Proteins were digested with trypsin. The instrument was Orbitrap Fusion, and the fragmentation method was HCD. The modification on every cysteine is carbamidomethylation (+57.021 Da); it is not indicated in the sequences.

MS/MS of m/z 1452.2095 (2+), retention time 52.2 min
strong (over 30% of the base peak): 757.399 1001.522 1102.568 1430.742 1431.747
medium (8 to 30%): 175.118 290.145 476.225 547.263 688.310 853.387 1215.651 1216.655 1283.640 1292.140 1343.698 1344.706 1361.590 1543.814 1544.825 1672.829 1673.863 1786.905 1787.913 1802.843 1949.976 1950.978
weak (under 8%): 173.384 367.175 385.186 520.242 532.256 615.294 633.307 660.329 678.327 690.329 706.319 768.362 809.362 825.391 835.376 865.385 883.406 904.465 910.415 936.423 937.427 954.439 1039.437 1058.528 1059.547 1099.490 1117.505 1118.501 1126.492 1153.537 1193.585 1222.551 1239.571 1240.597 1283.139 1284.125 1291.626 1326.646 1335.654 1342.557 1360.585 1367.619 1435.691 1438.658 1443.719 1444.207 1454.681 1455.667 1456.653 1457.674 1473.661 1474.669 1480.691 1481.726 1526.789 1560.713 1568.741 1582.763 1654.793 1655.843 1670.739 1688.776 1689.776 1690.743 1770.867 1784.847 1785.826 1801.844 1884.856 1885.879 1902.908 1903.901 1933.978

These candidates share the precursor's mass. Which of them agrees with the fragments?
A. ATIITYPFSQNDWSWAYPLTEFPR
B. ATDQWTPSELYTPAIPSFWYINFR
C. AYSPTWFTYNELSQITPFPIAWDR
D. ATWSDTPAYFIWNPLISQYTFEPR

It is C, AYSPTWFTYNELSQITPFPIAWDR. b and y ions matched in the spectrum: 1 for A, 1 for B, 26 for C and 1 for D.

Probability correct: 99%
Peak identities: 175.12 -> y1 +R; 290.15 -> y2 +D; 476.23 -> y3 +W; 547.26 -> y4 +A; 757.40 -> y6 +PI; 904.47 -> y7 +F; 1001.52 -> y8 +P; 1102.57 -> y9 +T; 1215.65 -> y10 +I; 1343.70 -> y11 +Q; 1430.74 -> y12 +S; 1543.81 -> y13 +L; 1786.91 -> y15 +NE; 1949.98 -> y16 +Y; 1291.63 -> y21(2+); 520.24 -> b5; 706.32 -> b6 +W; 853.39 -> b7 +F; 954.44 -> b8 +T; 1117.51 -> b9 +Y; 1360.59 -> b11 +NE; 1473.66 -> b12 +L; 1560.71 -> b13 +S; 1688.78 -> b14 +Q; 1801.84 -> b15 +I; 1902.91 -> b16 +T; 1526.79 -> y13-NH3; 1655.84 -> y14-NH3; 1283.14 -> y21-NH3(2+); 1326.65 -> y22-NH3(2+); 688.31 -> b6-H2O; 835.38 -> b7-H2O; 936.42 -> b8-H2O; 1099.49 -> b9-H2O; 1342.56 -> b11-H2O; 1455.67 -> b12-H2O; 1456.65 -> b12-NH3; 1670.74 -> b14-H2O; 1884.86 -> b16-H2O; 1885.88 -> b16-NH3; 678.33 -> a6; 825.39 -> a7; 367.18 -> int PTW-H2O; 385.19 -> int PTW; 532.26 -> int PTWF; 633.31 -> int PTWFT; 937.43 -> b8-H2O+i; 1118.50 -> b9+i; 1216.66 -> y10+i; 1283.64 -> y21-NH3(2+)+i; 1344.71 -> y11+i; 1361.59 -> b11+i; 1431.75 -> y12+i; 1474.67 -> b12+i; 1544.83 -> y13+i; 1689.78 -> b14+i; 1787.91 -> y15+i; 1802.84 -> b15+i; 1903.90 -> b16+i; 1950.98 -> y16+i